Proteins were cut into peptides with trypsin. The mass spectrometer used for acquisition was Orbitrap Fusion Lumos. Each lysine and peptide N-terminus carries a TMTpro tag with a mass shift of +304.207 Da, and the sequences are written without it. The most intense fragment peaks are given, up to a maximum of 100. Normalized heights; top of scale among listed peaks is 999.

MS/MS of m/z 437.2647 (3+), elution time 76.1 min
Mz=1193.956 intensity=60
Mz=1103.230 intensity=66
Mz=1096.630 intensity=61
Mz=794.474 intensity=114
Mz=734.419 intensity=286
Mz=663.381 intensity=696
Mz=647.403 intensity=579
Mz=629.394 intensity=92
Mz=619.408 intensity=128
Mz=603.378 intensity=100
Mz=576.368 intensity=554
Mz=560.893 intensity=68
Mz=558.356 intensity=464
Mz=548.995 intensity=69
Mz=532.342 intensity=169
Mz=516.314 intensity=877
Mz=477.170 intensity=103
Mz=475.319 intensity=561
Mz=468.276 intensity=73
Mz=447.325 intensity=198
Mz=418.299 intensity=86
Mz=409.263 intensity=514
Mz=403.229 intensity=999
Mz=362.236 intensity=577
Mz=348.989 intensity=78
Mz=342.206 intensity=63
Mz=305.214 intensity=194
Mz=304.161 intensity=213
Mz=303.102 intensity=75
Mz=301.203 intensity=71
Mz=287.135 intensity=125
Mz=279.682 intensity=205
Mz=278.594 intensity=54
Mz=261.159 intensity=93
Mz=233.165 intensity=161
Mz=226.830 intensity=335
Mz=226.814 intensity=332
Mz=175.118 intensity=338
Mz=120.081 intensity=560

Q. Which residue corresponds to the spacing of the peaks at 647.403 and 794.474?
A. The spacing comes out at 147.071. That corresponds to phenylalanine (F), residue mass 147.068.

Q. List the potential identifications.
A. GITAFIVER (firm, 99%)

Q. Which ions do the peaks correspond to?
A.
* 120.081 = immonium F
* 175.118 = y1
* 233.165 = FI-CO internal
* 261.159 = FI internal
* 287.135 = y2-NH3
* 304.161 = y2
* 305.214 = tag ion
* 362.236 = b1
* 403.229 = y3
* 447.325 = a2
* 475.319 = b2
* 516.314 = y4
* 558.356 = b3-H2O
* 576.368 = b3
* 619.408 = a4
* 629.394 = b4-H2O
* 647.403 = b4
* 663.381 = y5
* 734.419 = y6
* 794.474 = b5

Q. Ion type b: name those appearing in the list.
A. b1, b2, b3, b4 and b5.

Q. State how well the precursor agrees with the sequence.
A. Compared with the calculated m/z (437.2648), the error amounts to -0.3 ppm.